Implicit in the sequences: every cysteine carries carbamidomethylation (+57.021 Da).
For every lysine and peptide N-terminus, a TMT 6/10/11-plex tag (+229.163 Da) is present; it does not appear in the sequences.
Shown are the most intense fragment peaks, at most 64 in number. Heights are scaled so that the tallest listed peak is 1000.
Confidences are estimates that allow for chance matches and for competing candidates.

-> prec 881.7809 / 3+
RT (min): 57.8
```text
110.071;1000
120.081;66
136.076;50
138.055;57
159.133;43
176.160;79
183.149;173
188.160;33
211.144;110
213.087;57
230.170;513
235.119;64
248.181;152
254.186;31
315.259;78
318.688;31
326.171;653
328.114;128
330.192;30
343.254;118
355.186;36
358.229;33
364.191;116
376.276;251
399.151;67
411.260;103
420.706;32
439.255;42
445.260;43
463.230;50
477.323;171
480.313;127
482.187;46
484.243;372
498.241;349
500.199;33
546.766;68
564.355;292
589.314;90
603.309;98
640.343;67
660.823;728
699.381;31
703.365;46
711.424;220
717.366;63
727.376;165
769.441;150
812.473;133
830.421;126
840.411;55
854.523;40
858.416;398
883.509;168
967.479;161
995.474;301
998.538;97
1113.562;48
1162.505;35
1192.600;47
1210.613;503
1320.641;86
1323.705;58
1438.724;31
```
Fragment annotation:
- y1, 376.276
- y2, 477.323
- y3, 564.355
- y4, 711.424
- y5, 812.473
- y6, 883.509
- y7, 998.538
- y8, 1113.562
- y9, 1210.613
- y10, 1323.705
- y11, 1438.724
- b1, 343.254
- b2, 480.313
- b3, 640.343
- b4, 727.376
- b4(2+), 364.191
- b5, 858.416
- b6, 995.474
- b6(2+), 498.241
- b7(2+), 546.766
- b8(2+), 603.309
- b9, 1320.641
- b9(2+), 660.823
- b10(2+), 717.366
- y9-H2O, 1192.600
- b4-H2O(2+), 355.186
- b5-H2O, 840.411
- b5-H2O(2+), 420.706
- a1, 315.259
- a4, 699.381
- a5, 830.421
- a6, 967.479
- int(PL-CO), 183.149
- int(PL), 211.144
- int(PD), 213.087
- int(HP), 235.119
- int(PLD), 326.171
- int(PDD), 328.114
- int(PDDA), 399.151
- int(PLDI), 439.255
- int(HPLD), 463.230
- int(PDDAT), 500.199
- imm(H), 110.071
- imm(F), 120.081
- tag ion, 230.170
Suggested sequence: LHCSMHPLDIPDDATFSTK (99%)
Formula: C110[13C]8H185N27[15N]2O35S2; Calculated monoisotopic mass: 2642.3238 Da; Matched intensity: 85%; Bond coverage: 18 of 18; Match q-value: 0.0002; From protein: Ependymin-1 (epd, I3J9F5); Taxon: Oreochromis niloticus; Observed mass: 2642.321 Da; Order not fixed by the main ion series: none

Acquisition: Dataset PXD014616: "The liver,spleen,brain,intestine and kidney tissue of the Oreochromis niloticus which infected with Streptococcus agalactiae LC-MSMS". Organism(s): Oreochromis niloticus niloticus. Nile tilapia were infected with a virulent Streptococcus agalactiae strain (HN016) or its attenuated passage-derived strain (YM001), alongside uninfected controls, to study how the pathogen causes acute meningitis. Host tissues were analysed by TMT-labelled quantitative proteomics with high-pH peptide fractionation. Conditions of this sample: fraction: 10. Digestion protease: trypsin. Mass spectrometer: Q Exactive. Fragmentation method: HCD.